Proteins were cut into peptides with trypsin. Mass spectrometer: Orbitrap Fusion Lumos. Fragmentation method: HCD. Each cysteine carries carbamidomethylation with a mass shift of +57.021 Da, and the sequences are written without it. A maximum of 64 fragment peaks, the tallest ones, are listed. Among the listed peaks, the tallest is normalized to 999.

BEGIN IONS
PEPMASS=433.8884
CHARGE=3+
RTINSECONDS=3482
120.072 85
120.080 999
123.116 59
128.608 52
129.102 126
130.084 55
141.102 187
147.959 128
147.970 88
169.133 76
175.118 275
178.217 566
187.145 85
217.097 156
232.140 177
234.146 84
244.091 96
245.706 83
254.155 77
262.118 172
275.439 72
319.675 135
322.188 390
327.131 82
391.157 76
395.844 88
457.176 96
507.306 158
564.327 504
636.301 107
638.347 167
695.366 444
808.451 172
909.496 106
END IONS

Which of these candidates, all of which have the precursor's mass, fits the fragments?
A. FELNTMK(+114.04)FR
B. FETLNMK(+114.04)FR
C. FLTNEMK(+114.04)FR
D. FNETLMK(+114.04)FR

Candidate D, FNETLMK(+114.04)FR. Matches among the b and y ions: 4 for A, 4 for B, 4 for C and 8 for D.

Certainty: very strong
Fragment annotation: 120.08 (immonium F); 175.12 (y1); 244.09 (NE internal); 262.12 (b2); 322.19 (y2); 391.16 (b3); 564.33 (y3); 695.37 (y4); 808.45 (y5); 909.50 (y6)